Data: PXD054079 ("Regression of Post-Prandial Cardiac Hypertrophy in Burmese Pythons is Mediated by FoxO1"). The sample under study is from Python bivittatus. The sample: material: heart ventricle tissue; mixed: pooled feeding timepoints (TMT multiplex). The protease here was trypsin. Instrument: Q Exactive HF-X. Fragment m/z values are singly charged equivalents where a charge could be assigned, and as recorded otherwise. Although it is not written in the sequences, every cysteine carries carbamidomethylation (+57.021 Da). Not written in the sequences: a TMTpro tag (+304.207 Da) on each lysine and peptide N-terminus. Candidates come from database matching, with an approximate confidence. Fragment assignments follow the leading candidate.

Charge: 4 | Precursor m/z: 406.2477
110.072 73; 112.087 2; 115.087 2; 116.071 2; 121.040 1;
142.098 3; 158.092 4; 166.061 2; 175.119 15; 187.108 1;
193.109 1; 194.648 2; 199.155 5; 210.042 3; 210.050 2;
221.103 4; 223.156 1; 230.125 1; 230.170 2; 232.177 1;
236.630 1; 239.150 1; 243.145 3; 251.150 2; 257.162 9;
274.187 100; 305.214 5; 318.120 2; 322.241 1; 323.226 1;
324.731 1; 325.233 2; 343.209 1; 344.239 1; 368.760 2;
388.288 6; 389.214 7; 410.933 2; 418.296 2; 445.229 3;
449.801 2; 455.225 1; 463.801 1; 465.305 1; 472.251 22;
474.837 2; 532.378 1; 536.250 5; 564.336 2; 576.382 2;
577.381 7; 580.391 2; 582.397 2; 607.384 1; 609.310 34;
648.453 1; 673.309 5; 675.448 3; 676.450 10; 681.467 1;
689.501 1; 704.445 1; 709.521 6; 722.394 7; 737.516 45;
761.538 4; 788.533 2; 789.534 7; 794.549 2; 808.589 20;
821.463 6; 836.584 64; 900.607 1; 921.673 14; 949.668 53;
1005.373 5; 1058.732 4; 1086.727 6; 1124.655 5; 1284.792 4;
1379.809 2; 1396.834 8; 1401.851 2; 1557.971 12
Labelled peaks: imm. H at 110.072 | imm. R-NH3 at 112.087 | y_1-NH3 at 158.092 | y_1 at 175.119 | IH-CO internal at 223.156 | IH internal at 251.150 | y_2-NH3 at 257.162 | y_2 at 274.187 | cleaved tag at 305.214 | y_3 at 389.214 | y_4-CH4SO at 472.251 | y_4 at 536.250 | y_5-CH4SO at 609.310 | y_5 at 673.309 | a_1 at 709.521 | y_6-CH4SO at 722.394 | b_1 at 737.516 | a_2 at 808.589 | y_7-CH4SO at 821.463 | b_2 at 836.584 | a_3 at 921.673 | b_3 at 949.668 | a_4 at 1058.732 | b_4 at 1086.727 | b_6-CH4SO at 1284.792
Shortlist:
1) KVIHM[Oxidation]DVR - high
PTMs: oxidation on M5
Chemical formula: C59[13C]14H126N16[15N]4O18S
Mass error: -0.9 ppm
Share of listed intensity explained: 77%
Bond coverage: 7 of 7
Source protein: Apoptosis-inducing factor 1, mitochondrial (AIFM1, A0A9F2WLA6)
Position in protein: 178-185
Species: Python bivittatus
Precursor neutral mass: 1620.962 Da